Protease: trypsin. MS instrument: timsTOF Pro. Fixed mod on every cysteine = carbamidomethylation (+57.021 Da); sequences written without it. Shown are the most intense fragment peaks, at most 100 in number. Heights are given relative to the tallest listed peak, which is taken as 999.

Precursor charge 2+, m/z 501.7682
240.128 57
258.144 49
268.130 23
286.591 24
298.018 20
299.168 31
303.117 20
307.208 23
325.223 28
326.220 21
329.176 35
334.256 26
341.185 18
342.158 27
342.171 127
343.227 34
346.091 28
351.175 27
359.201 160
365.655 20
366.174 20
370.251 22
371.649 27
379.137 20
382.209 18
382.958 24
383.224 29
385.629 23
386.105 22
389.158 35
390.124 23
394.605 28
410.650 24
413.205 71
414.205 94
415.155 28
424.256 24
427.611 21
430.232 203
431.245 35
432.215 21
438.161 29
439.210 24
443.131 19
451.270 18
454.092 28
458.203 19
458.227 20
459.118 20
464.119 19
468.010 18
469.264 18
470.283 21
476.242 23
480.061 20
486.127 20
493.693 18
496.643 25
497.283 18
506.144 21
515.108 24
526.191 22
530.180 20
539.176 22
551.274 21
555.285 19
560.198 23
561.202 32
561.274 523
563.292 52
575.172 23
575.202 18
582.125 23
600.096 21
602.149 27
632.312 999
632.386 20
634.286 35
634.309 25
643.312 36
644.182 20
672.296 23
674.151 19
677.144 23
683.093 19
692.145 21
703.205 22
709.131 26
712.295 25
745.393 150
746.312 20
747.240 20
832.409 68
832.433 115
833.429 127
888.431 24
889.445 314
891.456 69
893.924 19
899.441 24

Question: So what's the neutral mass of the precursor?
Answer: Taking the proton mass 1.00728 off the m/z and then multiplying by 2 gives 1001.522 Da.

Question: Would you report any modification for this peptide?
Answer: Modifications to report: none.

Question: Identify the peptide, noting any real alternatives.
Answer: LGSIAMAPSR
Reliability: 99%

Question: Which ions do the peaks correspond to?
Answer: y6 (632.312), y5 (561.274), y9 (889.445), y4 (430.232), y3 (359.201), y7 (745.393), y3-NH3 (342.171), y8 (832.433), y4-NH3 (413.205), b3-H2O (240.128), b3 (258.144), int. GSIA (329.176), b5-H2O (424.256), b6-H2O (555.285), y3-H2O (341.185)

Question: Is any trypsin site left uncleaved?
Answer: No, none.

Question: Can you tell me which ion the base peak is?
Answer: The peak at m/z 632.312 is y6: the last 6 residues (AMAPSR), charge 1+.